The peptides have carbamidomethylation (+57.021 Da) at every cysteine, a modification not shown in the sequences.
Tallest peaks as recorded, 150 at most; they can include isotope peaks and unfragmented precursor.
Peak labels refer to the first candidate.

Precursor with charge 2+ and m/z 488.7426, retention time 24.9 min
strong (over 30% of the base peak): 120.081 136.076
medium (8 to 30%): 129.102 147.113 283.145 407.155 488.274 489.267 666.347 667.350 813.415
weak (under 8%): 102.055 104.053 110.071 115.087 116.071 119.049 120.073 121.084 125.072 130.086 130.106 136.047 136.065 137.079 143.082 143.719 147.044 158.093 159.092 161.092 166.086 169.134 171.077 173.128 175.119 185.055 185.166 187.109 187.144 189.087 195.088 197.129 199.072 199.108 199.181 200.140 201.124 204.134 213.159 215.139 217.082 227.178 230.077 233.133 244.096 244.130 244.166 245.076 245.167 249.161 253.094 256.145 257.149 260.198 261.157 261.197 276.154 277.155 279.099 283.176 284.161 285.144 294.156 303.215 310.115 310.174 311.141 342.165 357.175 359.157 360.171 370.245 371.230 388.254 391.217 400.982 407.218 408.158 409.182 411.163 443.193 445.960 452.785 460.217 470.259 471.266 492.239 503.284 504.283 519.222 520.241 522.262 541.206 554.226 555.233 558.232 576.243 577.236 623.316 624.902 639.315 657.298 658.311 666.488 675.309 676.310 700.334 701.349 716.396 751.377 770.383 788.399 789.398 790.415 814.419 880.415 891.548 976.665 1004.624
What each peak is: y1 +K 147.113, y2 +I 260.198, y3 +Q 388.254, y4 +D 503.284, y5 +Y 666.347, y6 +F 813.415, b2 +YF 311.141, y1-H2O 129.102, y1-NH3 130.086, y3-H2O 370.245, y3-NH3 371.230, a2 283.145, internal YD 279.099, internal DQI 357.175, internal YDQ 407.155, internal YDQI 520.241, internal FYDQ 554.226, F immonium 120.081, Y immonium 136.076, F immonium+i 121.084, y1-H2O+i 130.106, Y immonium+i 137.079, internal YDQ+i 408.158, y4+i 504.283, internal FYDQ+i 555.233, y5+i 667.350, y6+i 814.419
ID: YFYDQIK
Confidence: confident, 99%
Modified residues: none | Chemical formula: C48H65N9O13 | Calculated mass: 975.4702 Da | Precursor error: +0.5 ppm | Intensity explained: 56% | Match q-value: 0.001 | Order not shown by the fragments: none

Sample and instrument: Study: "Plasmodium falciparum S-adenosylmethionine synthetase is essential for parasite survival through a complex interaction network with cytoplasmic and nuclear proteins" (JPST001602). Recorded for this sample: organism: Plasmodium falciparum; strain: NF54; extract: streptavidin pull-down of biotinylated proteins; method: nanoLC-MS/MS Orbitrap Exploris 480 DDA positive mode. The peptides result from digestion with trypsin. Tandem mass spectra were obtained by HCD.